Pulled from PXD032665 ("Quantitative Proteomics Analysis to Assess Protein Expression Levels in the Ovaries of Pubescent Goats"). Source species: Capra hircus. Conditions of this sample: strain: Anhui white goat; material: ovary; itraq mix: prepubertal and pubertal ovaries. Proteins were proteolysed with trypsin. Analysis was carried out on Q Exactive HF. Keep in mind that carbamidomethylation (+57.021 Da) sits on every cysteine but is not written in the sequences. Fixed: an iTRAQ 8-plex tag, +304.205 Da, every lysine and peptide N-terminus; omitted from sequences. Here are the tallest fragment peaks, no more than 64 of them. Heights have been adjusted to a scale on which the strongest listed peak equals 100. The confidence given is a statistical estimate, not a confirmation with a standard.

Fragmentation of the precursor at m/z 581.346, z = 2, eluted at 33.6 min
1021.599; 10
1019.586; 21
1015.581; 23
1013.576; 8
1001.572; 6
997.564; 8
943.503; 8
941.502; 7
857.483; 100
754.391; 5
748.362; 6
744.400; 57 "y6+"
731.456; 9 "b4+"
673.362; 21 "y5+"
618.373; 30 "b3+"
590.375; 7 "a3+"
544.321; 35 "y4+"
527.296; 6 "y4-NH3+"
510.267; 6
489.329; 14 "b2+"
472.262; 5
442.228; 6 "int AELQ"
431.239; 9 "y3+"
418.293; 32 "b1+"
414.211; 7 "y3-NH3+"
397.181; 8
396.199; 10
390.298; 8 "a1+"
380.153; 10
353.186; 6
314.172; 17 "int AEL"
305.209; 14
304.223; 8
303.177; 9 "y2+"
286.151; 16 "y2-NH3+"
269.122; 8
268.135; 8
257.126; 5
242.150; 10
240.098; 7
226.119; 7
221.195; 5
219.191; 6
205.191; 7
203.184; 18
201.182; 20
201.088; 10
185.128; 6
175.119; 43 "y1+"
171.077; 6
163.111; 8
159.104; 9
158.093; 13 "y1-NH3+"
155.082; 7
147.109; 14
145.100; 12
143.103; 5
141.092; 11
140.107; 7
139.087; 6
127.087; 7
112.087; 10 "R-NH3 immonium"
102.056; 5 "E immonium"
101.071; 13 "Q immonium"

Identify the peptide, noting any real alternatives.
IAELQQR
Chance of being right: 99%

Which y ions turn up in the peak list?
y1, y2, y3, y4, y5 and y6.

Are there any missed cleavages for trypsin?
No missed sites.

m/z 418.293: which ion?
The signal at m/z 418.293 corresponds to b1+, namely the first residue (I), charge 1+.